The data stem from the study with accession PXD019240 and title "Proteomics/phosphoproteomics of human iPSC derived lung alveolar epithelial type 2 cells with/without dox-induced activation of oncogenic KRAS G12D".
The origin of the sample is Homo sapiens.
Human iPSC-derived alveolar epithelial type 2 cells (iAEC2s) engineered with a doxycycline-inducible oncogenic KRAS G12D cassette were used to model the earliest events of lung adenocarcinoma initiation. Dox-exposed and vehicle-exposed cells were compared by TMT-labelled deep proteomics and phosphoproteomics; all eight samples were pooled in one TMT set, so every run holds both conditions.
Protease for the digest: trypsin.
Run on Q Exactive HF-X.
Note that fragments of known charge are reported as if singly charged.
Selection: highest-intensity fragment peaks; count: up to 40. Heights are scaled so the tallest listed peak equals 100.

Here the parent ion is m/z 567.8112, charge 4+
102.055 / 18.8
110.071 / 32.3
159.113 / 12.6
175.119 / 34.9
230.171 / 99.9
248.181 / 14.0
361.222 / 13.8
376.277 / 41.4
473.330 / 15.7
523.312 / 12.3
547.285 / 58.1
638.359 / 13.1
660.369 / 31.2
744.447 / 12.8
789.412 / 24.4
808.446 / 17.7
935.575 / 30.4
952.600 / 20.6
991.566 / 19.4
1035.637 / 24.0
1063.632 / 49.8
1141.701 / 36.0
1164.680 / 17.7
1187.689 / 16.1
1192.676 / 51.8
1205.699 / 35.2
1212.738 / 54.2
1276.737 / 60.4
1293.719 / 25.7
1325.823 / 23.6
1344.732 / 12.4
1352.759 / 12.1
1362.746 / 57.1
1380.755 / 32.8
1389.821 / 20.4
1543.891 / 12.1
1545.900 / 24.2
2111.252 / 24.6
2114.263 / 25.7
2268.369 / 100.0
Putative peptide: (tmt)-K(tmt)FSNQETSVEIGESVR
Assignment confidence: 99%
Close rivals: none
Modified residues: a TMT 6/10/11-plex tag on the N-terminus and a TMT 6/10/11-plex tag on K1
Elemental formula: C92[13C]8H164N24[15N]2O33
Calculated mass: 2267.2163 Da
Intensity explained: 49%
Backbone bonds with an ion: 10 of 15
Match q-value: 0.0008
Protein: Ribose-phosphate pyrophosphokinase 2 (PRPS2, P11908)
Organism: Homo sapiens
Precursor neutral mass: 2267.216 Da
Marked peaks: imm(E) (102.055); y(1) (175.119); tag ion (230.171); y(3) (361.222); b(5)-H2O^2 (523.312); y(5) (547.285); b(7)-H2O^2 (638.359); y(6) (660.369); y(7) (789.412); b(4) (935.575); a(5) (1035.637); b(5) (1063.632); a(6) (1164.680); b(6) (1192.676); b(7) (1293.719); a(8) (1352.759); b(8)-H2O (1362.746); b(8) (1380.755)